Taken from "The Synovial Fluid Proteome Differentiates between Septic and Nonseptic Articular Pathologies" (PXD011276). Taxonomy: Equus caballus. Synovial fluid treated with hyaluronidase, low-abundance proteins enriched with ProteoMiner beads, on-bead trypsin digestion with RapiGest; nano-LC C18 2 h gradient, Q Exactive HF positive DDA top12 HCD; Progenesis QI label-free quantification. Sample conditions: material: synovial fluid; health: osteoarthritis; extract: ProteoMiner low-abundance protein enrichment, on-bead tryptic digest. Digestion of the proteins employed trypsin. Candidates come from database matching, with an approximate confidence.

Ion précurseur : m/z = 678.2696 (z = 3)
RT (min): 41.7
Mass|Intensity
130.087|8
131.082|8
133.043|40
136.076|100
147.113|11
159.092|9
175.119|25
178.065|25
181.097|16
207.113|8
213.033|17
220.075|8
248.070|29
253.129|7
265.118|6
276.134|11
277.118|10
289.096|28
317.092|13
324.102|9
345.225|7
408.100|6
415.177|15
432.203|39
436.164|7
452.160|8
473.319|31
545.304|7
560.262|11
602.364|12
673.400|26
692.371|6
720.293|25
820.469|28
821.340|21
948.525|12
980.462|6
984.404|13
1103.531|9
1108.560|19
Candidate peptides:
- YC(cam)QFSSFEYTC(cam)QPC(cam)R 99%
Modified residues: carbamidomethylation on C2, carbamidomethylation on C11 and carbamidomethylation on C14
Formula: C87H121N23O28S3
Backbone bonds with an ion: 8 of 14
Taxon: Equus caballus
Neutral mass: 2031.787 Da
Peak annotations:
- 136.076: imm Y
- 133.043: imm C(cam)
- 432.203: y3+
- 720.293: y5+
- 175.119: y1+
- 821.340: y6+
- 415.177: y3-NH3+
- 984.404: y7+
- 560.262: y4+
- 324.102: b2+
- 452.160: b3+
- 436.164: int C(cam)QF